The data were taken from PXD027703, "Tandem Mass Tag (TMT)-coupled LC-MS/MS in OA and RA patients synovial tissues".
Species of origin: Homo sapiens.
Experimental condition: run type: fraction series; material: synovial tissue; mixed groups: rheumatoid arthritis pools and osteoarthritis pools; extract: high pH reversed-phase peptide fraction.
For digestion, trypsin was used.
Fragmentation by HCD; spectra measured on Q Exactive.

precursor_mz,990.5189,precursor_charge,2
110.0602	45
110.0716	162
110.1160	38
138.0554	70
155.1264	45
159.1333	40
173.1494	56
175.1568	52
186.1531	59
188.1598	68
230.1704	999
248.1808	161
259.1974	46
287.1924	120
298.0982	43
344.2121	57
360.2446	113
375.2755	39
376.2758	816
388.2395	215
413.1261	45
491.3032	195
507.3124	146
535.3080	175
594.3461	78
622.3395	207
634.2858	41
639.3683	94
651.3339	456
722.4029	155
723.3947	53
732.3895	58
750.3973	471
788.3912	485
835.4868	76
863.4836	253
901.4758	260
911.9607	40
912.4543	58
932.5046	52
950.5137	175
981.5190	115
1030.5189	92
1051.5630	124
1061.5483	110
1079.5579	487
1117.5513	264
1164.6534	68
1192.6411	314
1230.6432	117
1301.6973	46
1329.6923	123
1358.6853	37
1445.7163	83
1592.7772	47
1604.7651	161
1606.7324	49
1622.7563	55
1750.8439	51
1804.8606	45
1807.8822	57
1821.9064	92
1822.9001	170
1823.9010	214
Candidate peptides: {"(tmt)-GTFSQLSELHC(cam)DK(tmt)": "confident, 99%"}
PTMs: a TMT 6/10/11-plex tag on the N-terminus, carbamidomethylation on C11 and a TMT 6/10/11-plex tag on K13; Calculated monoisotopic mass: 1979.0188 Da; Matched intensity: 82%; Bond coverage: 12 of 12; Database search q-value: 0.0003; Neutral mass: 1979.023 Da; Order taken from the database: none
Interpreted peaks: intact tag 230.1704; y1 376.2758; b8 1079.5579; y4 788.3912; b5 750.3973; y3 651.3339; b9 1192.6411; y7 1117.5513; y5 901.4758; b6 863.4836; b2 388.2395; b4 622.3395; y2 491.3032; b3 535.3080; b7 950.5137; immonium H 110.0716; b12 1604.7651; a5 722.4029; a3 507.3124; a8 1051.5630; b10 1329.6923; b1 287.1924; y8 1230.6432; parent-H2O++ 981.5190; a2 360.2446; b8-H2O 1061.5483; y6 1030.5189; y10 1445.7163; a4 594.3461; a6 835.4868; a9 1164.6534; b5-H2O 732.3895; b7-H2O 932.5046; a1 259.1974; a10 1301.6973; int. HC(cam)D 413.1261; int. HC(cam) 298.0982; y9 1358.6853